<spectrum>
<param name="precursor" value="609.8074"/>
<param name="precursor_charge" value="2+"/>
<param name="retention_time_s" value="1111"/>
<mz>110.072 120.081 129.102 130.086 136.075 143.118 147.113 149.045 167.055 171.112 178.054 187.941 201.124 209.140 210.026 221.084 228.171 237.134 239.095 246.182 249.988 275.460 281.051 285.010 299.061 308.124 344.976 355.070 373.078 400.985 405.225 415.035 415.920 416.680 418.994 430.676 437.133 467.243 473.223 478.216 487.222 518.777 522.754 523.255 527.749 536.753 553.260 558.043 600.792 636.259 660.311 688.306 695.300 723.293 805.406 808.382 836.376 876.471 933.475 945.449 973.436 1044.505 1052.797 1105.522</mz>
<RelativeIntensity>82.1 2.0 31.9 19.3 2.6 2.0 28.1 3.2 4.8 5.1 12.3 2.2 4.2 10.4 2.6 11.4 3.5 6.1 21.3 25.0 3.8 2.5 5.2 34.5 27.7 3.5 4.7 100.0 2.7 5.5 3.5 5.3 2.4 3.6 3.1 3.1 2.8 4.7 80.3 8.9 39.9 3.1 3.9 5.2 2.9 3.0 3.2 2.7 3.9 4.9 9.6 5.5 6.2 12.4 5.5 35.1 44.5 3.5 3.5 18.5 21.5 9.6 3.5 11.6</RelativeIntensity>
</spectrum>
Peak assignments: y1 +K at 147.113, y2 +V at 246.182, y9 at 933.475, y9^2+ at 467.243, y11 +GD at 1105.522, y11^2+ at 553.260, b2 +LG at 171.112, b7 at 636.259, b8 +S at 723.293, b9 +L at 836.376, b10 +H at 973.436, b10^2+ at 487.222, b11^2+ +V at 536.753, y1-H2O at 129.102, y1-NH3 at 130.086, y2-H2O at 228.171, b10-H2O^2+ at 478.216, b11-H2O^2+ at 527.749, a2 at 143.118, a8 at 695.300, a9 at 808.382, immonium H at 110.072
Best candidate: LGDGAAESLHVK and a sodium ion in place of a proton (+21.982 Da), position not fixed by the fragments
Match probability: 0.90
Runners-up: nothing close
Observed mass: 1217.600 Da

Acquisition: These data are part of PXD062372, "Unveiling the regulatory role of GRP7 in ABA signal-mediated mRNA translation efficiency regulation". Organism: Arabidopsis thaliana. Experimental condition: material: seedlings, 3 days old; strain: Col-0; genotype: wild type (no FLAG tag); extract: anti-FLAG immunoprecipitate; method: in-gel digest, nanoLC-MS/MS Q Exactive. Digest: trypsin. Frag. method: HCD.